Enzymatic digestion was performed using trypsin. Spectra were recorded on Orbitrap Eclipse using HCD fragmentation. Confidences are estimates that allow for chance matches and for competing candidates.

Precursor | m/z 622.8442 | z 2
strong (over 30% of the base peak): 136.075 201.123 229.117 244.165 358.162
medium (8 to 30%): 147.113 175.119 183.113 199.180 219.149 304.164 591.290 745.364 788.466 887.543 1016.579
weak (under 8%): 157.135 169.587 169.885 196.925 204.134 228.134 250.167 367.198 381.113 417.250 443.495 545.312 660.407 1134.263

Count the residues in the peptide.
The peptide has 11 residues.

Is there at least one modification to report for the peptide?
No modifications to list.

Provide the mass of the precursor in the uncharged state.
Result 1243.674 Da; calc: (m/z − 1.00728) × 2.

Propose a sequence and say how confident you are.
DIEVQGFVIPK, probability 0.99

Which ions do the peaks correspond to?
m/z 201.123: a2
m/z 244.165: y2
m/z 358.162: b3
m/z 229.117: b2
m/z 1016.579: y9
m/z 304.164: internal GFV
m/z 147.113: y1
m/z 788.466: y7
m/z 887.543: y8
m/z 660.407: y6
m/z 228.134: internal VQ
m/z 417.250: internal GFVI

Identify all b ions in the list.
b2 and b3.

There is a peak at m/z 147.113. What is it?
It is y1 at m/z 147.113: the last residue (K), charge 1+.

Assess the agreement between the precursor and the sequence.
theoretical_mz=622.8479; error=-5.9 ppm.

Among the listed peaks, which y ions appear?
y1, y2, y6, y7, y8 and y9.